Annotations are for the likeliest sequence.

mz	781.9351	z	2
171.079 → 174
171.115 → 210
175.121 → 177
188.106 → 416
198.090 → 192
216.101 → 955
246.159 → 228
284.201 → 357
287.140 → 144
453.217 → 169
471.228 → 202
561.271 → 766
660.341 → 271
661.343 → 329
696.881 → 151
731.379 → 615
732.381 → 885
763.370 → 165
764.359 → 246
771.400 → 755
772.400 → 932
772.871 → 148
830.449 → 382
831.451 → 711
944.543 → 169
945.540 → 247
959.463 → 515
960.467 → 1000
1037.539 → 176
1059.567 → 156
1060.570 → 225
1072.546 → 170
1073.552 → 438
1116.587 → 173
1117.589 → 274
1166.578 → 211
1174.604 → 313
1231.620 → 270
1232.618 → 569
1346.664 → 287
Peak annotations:
b2 171.115
b3 284.201
y12(2+) 696.881
y9 1037.539
y10 1166.578
Rank 1: AVIIENYGGKEELK
Match confidence: high, 90%
Precursor mass error: +13.1 ppm
Explained intensity: 7%
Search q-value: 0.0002
Organism: Carnobacterium maltaromaticum
Neutral mass: 1561.856 Da

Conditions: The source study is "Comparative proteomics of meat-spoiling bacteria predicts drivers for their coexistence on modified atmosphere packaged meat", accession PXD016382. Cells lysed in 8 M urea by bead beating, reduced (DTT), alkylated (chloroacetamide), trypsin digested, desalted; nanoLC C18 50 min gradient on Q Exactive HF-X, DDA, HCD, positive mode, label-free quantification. Experimental condition: material: bacterial cells; medium: meat simulation medium; time: exponential growth phase. The proteins were cleaved with trypsin. How were the spectra acquired? On Q Exactive HF-X, using HCD.